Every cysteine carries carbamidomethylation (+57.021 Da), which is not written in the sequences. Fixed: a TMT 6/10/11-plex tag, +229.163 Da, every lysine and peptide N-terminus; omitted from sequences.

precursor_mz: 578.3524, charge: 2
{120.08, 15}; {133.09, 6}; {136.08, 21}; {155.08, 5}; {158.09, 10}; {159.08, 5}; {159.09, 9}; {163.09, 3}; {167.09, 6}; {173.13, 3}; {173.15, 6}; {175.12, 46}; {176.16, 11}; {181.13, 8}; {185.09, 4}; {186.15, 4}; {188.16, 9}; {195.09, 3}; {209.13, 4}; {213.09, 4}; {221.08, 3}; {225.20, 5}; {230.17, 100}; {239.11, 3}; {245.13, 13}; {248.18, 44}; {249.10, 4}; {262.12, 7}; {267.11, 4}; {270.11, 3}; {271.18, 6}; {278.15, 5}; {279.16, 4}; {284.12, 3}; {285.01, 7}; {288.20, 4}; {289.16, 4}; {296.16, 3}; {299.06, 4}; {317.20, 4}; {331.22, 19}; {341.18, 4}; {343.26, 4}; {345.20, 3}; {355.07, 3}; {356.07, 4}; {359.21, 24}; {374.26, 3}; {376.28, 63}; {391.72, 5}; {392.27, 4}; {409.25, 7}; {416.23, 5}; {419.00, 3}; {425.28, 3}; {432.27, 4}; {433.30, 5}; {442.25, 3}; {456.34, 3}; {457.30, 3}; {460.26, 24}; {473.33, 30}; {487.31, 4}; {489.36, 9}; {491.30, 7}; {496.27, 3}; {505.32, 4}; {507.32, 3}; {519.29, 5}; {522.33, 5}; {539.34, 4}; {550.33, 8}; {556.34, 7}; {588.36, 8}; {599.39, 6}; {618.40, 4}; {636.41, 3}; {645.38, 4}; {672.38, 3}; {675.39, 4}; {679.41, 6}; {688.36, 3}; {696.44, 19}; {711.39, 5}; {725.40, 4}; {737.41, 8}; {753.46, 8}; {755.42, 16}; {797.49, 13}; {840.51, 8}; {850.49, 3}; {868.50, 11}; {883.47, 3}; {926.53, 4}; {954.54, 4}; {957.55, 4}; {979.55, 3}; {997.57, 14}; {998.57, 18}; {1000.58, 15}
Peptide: ETPPTLIR - confident
PTMs: only the fixed ones; Precursor mass error: +3.5 ppm; Bond coverage: 6 of 7; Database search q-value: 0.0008; Source protein: V-type proton ATPase 116 kDa subunit a 2 (Atp6v0a2, P15920); Protein positions: 364-371; Observed mass: 1154.690 Da
Matched peaks: 158.09 y1-NH3; 175.12 y1; 230.17 whole tag; 271.18 y2-NH3; 278.15 internal-TPP-H2O; 288.20 y2; 296.16 internal-TPP; 331.22 a1; 359.21 b1; 409.25 internal-PPTL; 425.28 internal-PTLI; 432.27 a2; 442.25 b2-H2O; 460.26 b2; 522.33 internal-PPTLI; 599.39 y5; 679.41 y6-NH3; 696.44 y6; 737.41 b5-H2O; 755.42 b5; 797.49 y7; 840.51 a6; 850.49 b6-H2O; 868.50 b6

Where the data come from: The sample under study is from Mus musculus. For digestion, trypsin was used. The instrument in this experiment was Orbitrap Fusion Lumos.